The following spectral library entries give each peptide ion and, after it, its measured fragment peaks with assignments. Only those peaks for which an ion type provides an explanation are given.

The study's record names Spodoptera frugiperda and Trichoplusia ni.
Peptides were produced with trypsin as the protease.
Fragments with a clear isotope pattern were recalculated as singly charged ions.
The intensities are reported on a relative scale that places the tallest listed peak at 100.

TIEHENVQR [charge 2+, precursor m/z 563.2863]
110.071 25 H immonium
175.119 10 y1
187.144 100 a2
215.139 6 b2
249.099 8 int EH-H2O
267.109 21 int EH
447.710 7 y7-NH3(2+)
456.217 6 y7(2+)
516.290 31 y4
645.331 38 y5
782.390 76 y6
911.440 57 y7
Assignment confidence: 0.99

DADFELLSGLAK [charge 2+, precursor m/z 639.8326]
120.081 86 F immonium
129.102 25 y1-H2O
130.087 17 y1-NH3
143.118 4 int GL-CO
147.113 27 y1
159.077 100 a2
171.113 4 int GL
187.071 82 b2
199.181 6 int LL-CO
200.139 6 y2-H2O
201.124 18 y2-NH3
215.139 12 int EL-CO
218.150 33 y2
225.123 5 int EL-H2O
227.176 4 int LL
235.108 44 int DF-CO
240.134 8 int LSG-H2O
243.134 10 int EL
249.123 10 int FE-CO
258.145 21 int LSG
263.103 16 int DF
277.118 26 int FE
284.087 7 b3-H2O
302.099 77 b3
329.181 11 int SGLA
331.234 8 y3
371.230 7 y4-NH3
388.256 25 y4
390.202 10 int FEL
392.146 14 int DFE
421.172 5 a4
449.168 5 b4
475.288 52 y5
505.230 5 int DFEL
578.212 6 b5
588.372 38 y6
701.456 50 y7
812.487 8 y8-H2O
830.498 38 y8
977.563 14 y9
1092.587 8 y10
Assignment confidence: 0.99

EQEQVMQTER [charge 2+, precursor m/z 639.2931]
158.092 4 y1-NH3
175.119 42 y1
213.087 4 int TE-H2O
230.114 5 a2
231.098 3 int TE
240.098 85 b2-H2O
241.082 16 b2-NH3
258.109 36 b2
260.107 4 int MQ
304.162 9 y2
369.140 31 b3-H2O
386.167 11 int QEQ
388.183 5 y3-NH3
405.212 23 y3
497.197 12 b4-H2O
516.239 5 y4-NH3
533.269 30 y4
596.267 6 b5-H2O
647.281 5 y5-NH3
664.308 100 y5
763.376 55 y6
873.422 9 y7-H2O
874.411 13 y7-NH3
891.434 34 y7
1002.461 10 y8-H2O
1020.477 52 y8
1130.523 5 y9-H2O
Assignment confidence: 0.99